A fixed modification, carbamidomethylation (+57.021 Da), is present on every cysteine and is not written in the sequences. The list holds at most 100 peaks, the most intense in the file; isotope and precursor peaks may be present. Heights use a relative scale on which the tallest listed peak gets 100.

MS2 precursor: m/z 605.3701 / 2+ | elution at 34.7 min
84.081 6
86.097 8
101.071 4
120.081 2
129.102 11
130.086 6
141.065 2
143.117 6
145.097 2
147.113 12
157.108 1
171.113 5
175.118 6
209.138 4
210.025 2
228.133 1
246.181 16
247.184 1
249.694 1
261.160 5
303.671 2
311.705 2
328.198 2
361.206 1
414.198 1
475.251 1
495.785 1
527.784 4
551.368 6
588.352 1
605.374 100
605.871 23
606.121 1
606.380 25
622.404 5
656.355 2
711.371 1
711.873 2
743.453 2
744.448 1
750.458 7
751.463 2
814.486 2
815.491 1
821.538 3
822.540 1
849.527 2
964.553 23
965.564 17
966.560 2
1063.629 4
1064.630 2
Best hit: RIAPLAQVDVK
Chance of being right: 99%
Could also be: none found
Theoretical neutral mass: 1208.7241 Da | Mass error: +1.3 ppm | Stretches of unproven order: R1-L5
Annotation: y1 at 147.11, y2 at 246.18, y3 at 361.21, b5 at 551.37, b6 at 622.40, b6^2+ at 311.71, b7 at 750.46, b8 at 849.53, b9 at 964.55, b10 at 1063.63, y1-H2O at 129.10, y1-NH3 at 130.09, a8 at 821.54, int(QV) at 228.13, int(AQVD) at 414.20, imm. K-NH3 at 84.08, imm. L/I at 86.10, imm. Q at 101.07, y2 iso1 at 247.18, b7 iso1 at 751.46, a8 iso1 at 822.54, b9 iso1 at 965.56, b9 iso2 at 966.56, b10 iso1 at 1064.63

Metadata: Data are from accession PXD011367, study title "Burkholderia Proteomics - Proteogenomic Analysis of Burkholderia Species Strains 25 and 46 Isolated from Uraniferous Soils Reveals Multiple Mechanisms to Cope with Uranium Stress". The specimen is from Burkholderia sp. H5.7(2011). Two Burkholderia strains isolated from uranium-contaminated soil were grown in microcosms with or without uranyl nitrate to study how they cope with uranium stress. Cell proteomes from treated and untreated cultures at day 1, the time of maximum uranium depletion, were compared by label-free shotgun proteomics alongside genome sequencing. Experimental condition: strain: SRS-46; genome: SAMN08567954; material: cells; treatment: untreated (no uranium); dose: 0 µM uranium; time: 1 day; medium: 4 M medium with 0.04% yeast extract. Protein cleavage by trypsin. Measurements were performed with Q Exactive as the instrument.